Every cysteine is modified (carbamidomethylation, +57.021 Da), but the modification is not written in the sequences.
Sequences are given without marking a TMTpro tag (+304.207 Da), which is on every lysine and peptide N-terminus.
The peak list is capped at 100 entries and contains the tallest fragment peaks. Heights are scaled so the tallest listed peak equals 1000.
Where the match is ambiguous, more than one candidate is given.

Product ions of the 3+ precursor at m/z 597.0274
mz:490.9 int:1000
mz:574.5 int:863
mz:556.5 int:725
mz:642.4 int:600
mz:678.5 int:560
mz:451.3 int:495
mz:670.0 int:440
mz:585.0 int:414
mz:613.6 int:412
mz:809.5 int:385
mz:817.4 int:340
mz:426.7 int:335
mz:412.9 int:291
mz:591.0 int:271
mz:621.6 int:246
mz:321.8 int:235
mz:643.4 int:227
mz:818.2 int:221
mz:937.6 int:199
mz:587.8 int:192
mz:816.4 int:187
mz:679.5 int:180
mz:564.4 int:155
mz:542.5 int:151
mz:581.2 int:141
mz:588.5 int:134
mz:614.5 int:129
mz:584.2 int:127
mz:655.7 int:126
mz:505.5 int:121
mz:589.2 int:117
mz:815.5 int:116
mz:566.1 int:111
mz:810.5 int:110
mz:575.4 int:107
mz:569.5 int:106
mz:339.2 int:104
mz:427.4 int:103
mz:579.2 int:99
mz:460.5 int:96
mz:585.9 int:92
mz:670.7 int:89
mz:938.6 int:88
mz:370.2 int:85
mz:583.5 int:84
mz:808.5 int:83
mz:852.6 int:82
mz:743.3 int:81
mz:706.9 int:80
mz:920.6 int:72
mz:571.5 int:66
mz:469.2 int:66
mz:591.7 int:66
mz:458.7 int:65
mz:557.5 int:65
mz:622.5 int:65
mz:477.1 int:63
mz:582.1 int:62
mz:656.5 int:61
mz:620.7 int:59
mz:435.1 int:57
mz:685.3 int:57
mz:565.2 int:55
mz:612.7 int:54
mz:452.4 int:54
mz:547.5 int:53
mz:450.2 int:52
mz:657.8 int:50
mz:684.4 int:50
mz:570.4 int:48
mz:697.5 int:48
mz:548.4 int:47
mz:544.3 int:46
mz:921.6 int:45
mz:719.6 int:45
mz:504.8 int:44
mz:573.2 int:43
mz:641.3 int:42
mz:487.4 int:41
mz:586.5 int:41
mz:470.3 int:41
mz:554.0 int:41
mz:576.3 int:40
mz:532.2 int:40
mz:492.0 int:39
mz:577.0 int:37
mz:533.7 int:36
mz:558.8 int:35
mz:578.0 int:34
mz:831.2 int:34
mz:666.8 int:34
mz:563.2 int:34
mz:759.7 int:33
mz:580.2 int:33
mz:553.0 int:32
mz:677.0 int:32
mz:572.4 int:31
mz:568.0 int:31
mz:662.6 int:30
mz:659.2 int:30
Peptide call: SLHPLQMGGLK
Confidence in the match: very strong, 99%
Modifications: only the fixed ones; Formula: C68[13C]14H139N17[15N]4O20S; Calculated mass: 1788.0577 Da; Precursor error: +1.5 ppm; Bonds covered: 9 of 10; Protein's organism: Homo sapiens; Observed mass: 1788.060 Da
Peak annotations: 451.3 = y1, 564.4 = y2, 621.6 = y3, 678.5 = y4, 809.5 = y5, 937.6 = y6, 574.5 = y8²⁺, 505.5 = b2, 642.4 = b3, 321.8 = b3²⁺, 370.2 = b4²⁺, 852.6 = b5, 426.7 = b5²⁺, 490.9 = b6²⁺, 556.5 = b7²⁺, 585.0 = b8²⁺, 613.6 = b9²⁺, 670.0 = b10²⁺, 452.4 = y1+i, 565.2 = y2+i, 622.5 = y3+i, 643.4 = b3+i, 679.5 = y4+i, 810.5 = y5+i, 938.6 = y6+i

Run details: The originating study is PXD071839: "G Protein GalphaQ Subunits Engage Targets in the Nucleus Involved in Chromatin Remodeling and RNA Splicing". The sample analysed here came from Homo sapiens. Biotin labeling (500 µM, 1 h), streptavidin pulldown, on-bead trypsin digestion, TMT10plex labeling, high-pH reversed-phase fractionation into 8 fractions; nano-LC C18 on Orbitrap Fusion with multinotch SPS-MS3; Proteome Discoverer 2.4. Sample conditions: strain: HEK293A; material: cells; extract: streptavidin pulldown of biotinylated proteins; multiplexed conditions: Galphaq(Q209L)-TurboID, Galphaq(wild type)-TurboID, TurboID-CaaX control. Peptides were produced with trypsin as the protease. Acquisition: CID on Orbitrap Fusion. Low-resolution MS/MS; allow 0.5 m/z on fragment masses.